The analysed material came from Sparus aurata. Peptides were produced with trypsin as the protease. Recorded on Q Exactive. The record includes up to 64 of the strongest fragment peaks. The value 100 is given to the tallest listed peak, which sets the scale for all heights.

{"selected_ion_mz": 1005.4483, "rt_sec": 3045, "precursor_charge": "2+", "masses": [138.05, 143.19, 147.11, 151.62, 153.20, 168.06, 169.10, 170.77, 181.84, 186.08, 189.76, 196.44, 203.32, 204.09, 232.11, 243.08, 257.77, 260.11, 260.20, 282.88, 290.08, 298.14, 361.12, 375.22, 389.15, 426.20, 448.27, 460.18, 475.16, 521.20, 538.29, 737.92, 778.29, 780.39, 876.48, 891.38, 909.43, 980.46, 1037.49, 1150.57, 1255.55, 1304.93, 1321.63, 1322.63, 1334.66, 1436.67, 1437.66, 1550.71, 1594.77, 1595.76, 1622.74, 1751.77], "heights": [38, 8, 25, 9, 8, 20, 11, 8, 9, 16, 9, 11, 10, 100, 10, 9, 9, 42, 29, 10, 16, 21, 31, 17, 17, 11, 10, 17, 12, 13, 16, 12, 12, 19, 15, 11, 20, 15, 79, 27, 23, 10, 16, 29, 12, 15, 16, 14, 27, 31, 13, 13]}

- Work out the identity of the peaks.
  147.11 -> y1; 260.20 -> y2; 375.22 -> y3; 538.29 -> y4; 780.39 -> y6; 909.43 -> y7; 980.46 -> y8; 1037.49 -> y9; 1150.57 -> y10; 1321.63 -> y12; 1436.67 -> y13; 1550.71 -> y14; 260.11 -> b2; 389.15 -> b3; 460.18 -> b4; 232.11 -> a2; 361.12 -> internal-C[Carbamidomethyl]EA; 475.16 -> internal-C[Carbamidomethyl]EAN; 521.20 -> internal-NQYD

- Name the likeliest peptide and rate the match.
  * VC[Carbamidomethyl]EANDGNIGAENQYDIK	99%